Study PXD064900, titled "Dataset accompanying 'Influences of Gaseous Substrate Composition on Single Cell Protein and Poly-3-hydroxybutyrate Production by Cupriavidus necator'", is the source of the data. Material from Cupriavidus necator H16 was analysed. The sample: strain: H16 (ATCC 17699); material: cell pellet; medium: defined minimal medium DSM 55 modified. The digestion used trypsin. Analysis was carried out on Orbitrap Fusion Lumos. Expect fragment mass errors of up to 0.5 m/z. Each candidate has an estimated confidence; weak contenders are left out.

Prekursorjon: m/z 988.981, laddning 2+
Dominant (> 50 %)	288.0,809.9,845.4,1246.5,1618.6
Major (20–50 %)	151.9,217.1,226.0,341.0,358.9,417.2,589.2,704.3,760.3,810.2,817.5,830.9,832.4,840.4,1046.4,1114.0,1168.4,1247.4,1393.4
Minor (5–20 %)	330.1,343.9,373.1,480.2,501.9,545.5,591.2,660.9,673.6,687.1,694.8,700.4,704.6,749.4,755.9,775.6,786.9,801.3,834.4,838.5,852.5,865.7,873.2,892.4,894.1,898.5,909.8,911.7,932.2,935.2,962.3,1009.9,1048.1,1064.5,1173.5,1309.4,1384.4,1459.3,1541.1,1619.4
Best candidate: SEAAPQFSLNDIDATLER
Estimated probability: 99%
Molecular formula: C84H133N23O32
Calculated monoisotopic mass: 1975.9487 Da
Share of listed intensity explained: 45%
Bonds covered: 10 of 17
Source protein: PaaI family thioesterase (H16_A3722, Q0K5E3)
Location: 2-19
Observed mass: 1975.947 Da
Order taken from the database: S1-E2, P5-Q6, S8-L9, N10-D11, A14-T15, L16-R18
Annotated peaks:
417.2	y3
589.2	y5
704.3	y6
817.5	y7
1046.4	y9
1246.5	y11
1393.4	y12
1618.6	y14
809.9	y14^2+
845.4	y15^2+
217.1	b2
288.0	b3
358.9	b4
341.0	b4-H2O
801.3	b8-NH3
1247.4	y11 M+1